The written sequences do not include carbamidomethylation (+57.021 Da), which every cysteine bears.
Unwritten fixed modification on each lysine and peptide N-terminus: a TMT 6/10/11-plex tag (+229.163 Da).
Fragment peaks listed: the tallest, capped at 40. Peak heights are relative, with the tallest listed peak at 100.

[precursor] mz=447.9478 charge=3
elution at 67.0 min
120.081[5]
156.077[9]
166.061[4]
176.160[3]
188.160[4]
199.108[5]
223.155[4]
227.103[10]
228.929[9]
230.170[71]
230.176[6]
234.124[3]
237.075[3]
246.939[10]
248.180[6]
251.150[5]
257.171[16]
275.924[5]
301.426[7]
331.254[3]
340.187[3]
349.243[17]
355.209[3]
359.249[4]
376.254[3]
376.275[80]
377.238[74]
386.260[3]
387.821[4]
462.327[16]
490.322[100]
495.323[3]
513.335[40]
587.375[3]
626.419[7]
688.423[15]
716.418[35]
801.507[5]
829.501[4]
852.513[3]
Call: FLPELHK
Chance of being right: 0.99
Formula: C59[13C]8H106N12[15N]2O14
Intensity explained: 86%
Source protein: Long-chain fatty acid transport protein 4 (Slc27a4, Q91VE0)
Position in protein: 584-590
Species: Mus musculus
Order not fixed by the main ion series: none
Annotation: 490.322 is b2, 376.275 is y1, 377.238 is b1, 230.170 is cleaved tag, 513.335 is y2, 716.418 is b4, 349.243 is a1, 257.171 is y2++, 462.327 is a2, 688.423 is a4, 227.103 is internal PE, 626.419 is y3, 120.081 is immonium F, 199.108 is internal PE-CO, 251.150 is internal LH, 801.507 is a5, 359.249 is y1-NH3, 829.501 is b5, 223.155 is internal LH-CO, 587.375 is b3, 340.187 is internal LPE, 852.513 is y5, 495.323 is y2-H2O

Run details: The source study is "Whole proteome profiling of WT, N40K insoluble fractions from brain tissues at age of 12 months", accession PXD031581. The origin of the sample is Mus musculus. Sample details: run type: fraction series; material: hippocampus; time: 12 months of age; extract: RIPA-insoluble fraction (8 M urea, 2% SDS); tmt mix: wild type and N40K transgenic; fraction: 28. Proteolytic enzyme: trypsin. Instrument and fragmentation method: Q Exactive HF, HCD.